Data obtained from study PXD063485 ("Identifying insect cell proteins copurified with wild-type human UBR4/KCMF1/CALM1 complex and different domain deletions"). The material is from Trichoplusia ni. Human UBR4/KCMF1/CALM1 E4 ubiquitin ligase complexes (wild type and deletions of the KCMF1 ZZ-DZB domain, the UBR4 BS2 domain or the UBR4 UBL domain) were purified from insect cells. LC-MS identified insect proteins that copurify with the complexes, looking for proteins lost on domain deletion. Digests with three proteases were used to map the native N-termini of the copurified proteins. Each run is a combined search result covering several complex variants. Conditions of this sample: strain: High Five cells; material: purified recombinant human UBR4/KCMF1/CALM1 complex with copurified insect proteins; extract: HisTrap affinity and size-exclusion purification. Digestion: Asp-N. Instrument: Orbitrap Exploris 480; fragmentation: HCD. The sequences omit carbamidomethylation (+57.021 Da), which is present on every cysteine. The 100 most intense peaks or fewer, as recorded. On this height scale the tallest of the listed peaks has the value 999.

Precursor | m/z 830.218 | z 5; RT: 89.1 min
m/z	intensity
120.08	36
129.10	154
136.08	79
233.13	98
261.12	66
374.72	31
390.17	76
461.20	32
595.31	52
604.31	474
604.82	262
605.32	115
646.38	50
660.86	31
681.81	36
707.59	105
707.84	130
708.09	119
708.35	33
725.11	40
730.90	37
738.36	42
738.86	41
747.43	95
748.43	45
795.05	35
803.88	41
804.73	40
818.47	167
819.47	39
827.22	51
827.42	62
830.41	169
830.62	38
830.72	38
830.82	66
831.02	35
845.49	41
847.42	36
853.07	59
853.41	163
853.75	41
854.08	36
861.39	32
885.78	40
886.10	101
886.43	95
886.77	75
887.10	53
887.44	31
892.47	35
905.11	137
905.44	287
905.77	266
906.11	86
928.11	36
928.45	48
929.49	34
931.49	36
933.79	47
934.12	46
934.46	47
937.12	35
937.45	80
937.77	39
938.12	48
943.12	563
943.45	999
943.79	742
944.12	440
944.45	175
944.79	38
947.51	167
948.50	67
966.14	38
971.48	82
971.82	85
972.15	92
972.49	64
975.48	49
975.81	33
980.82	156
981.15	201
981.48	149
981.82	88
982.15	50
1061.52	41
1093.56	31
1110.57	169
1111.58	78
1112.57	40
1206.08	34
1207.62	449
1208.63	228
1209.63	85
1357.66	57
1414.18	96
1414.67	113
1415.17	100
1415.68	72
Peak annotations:
646.38	y5
747.43	y6 +T
818.47	y7 +A
947.51	y8 +E
1110.57	y9 +Y
1207.62	y10 +P
604.31	y10²⁺
660.86	y11²⁺ +I
681.81	b11²⁺
738.36	b12²⁺ +I
803.88	b13²⁺ +M
861.39	b14²⁺ +D
853.07	b21³⁺
886.10	b22³⁺ +V
905.11	b23³⁺ +G
1414.18	b24²⁺ +N
943.12	b24³⁺
980.82	b25³⁺ +I
129.10	y1-H2O
929.49	y8-H2O
595.31	y10-H2O²⁺
233.13	int PY-CO
261.12	int PY
390.17	int PYE
461.20	int PYEA
120.08	imm. F
136.08	imm. Y
604.82	y10²⁺ M+1
605.32	y10²⁺ M+2
738.86	b12²⁺ M+1
748.43	y6 M+1
819.47	y7 M+1
853.41	b21³⁺ M+1
853.75	b21³⁺ M+2
854.08	b21³⁺ M+3
886.43	b22³⁺ M+1
886.77	b22³⁺ M+2
887.10	b22³⁺ M+3
905.44	b23³⁺ M+1
905.77	b23³⁺ M+2
906.11	b23³⁺ M+3
943.45	b24³⁺ M+1
943.79	b24³⁺ M+2
944.12	b24³⁺ M+3
948.50	y8 M+1
981.15	b25³⁺ M+1
981.48	b25³⁺ M+2
981.82	b25³⁺ M+3
1111.58	y9 M+1
1112.57	y9 M+2
1208.63	y10 M+1
1209.63	y10 M+2
1414.67	b24²⁺ M+1
1415.17	b24²⁺ M+2
1415.68	b24²⁺ M+3
Peptide: [Acetyl]-MDKSKEKEEQSIMDKSMRSVFVGNIPYEATEEKLK (very strong)
Modified residues: acetylation on the N-terminus | Chemical formula: C178H292N46O61S3 | Theoretical neutral mass: 4146.0323 Da | Explained intensity: 77% | Cleavages seen: 14 of 34 | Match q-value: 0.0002 | Species: Trichoplusia ni | Order not shown by the fragments: M1-S11, K15-F21, E31-K35